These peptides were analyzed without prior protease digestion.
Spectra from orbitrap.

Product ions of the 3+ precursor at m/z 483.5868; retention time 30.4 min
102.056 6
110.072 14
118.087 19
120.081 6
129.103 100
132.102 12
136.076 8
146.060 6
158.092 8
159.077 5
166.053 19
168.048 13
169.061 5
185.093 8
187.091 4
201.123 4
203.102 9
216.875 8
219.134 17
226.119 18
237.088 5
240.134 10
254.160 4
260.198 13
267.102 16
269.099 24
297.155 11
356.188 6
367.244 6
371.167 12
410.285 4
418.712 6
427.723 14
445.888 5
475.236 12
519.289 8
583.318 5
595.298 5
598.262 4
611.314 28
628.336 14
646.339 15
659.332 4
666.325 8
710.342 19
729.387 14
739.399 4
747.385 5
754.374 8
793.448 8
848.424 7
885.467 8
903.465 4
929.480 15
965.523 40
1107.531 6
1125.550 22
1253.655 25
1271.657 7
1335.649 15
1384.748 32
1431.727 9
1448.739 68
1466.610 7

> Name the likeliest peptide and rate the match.
RPLDEKDTSM(ox)KL
Confidence in the match: very strong

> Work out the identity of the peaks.
1448.74 → parent
611.31 → b5
1253.66 → b11-CH4SO
1125.55 → b10-CH4SO
710.34 → y6
646.34 → y6-CH4SO
427.72 → b7²⁺
260.20 → y2
132.10 → y1
475.24 → y8-H2O²⁺
297.16 → b5-H2O²⁺
367.24 → b3
418.71 → b7-H2O²⁺
102.06 → immonium E
583.32 → a5
739.40 → b6
254.16 → b2
659.33 → b11²⁺

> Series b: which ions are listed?
b2, b3, b5, b6, b7 and b11.

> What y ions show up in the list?
y1, y2 and y6.

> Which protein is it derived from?
C-Jun-amino-terminal kinase-interacting protein 4 (SPAG9, O60271), residues 676 to 687.